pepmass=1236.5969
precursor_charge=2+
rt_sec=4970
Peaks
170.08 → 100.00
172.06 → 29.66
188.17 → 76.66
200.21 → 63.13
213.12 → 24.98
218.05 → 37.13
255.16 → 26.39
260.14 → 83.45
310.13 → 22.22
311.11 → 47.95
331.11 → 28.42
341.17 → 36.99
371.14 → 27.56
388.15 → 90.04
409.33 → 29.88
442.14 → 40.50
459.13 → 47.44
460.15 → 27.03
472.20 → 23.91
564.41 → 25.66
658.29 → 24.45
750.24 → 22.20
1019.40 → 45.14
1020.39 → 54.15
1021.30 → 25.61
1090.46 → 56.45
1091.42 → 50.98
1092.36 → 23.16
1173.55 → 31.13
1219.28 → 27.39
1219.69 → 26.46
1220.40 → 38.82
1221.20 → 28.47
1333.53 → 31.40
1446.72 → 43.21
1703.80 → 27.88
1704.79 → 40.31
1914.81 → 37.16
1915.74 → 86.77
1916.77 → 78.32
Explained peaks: 260.14 b2, 371.14 b3-NH3, 388.15 b3, 442.14 b4-NH3, 459.13 b4, 564.41 y5, 658.29 y13-H2O²⁺ or y13-NH3²⁺, 750.24 y7, 1019.40 y10, 1090.46 y11, 1219.69 y12, 1704.79 b16-H2O, 1914.81 y18
Assignment: MQQAVPDKELLEAPTAGEGATC[Carbamidomethyl]R - fairly high, 90%
Calculated mass: 2471.1785 Da; Error: +0.3 ppm; Bonds covered: 9 of 22; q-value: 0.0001; Organism: Escherichia coli; Precursor neutral mass: 2471.179 Da; Order taken from the database: M1-Q2, P6-L11, P14-A16, G17-E18, G19-R23

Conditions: This one is from Escherichia coli. Protein digestion was performed with trypsin. MS instrument: Orbitrap Fusion Lumos. Fragment masses are of low resolution, good to about 0.5 m/z.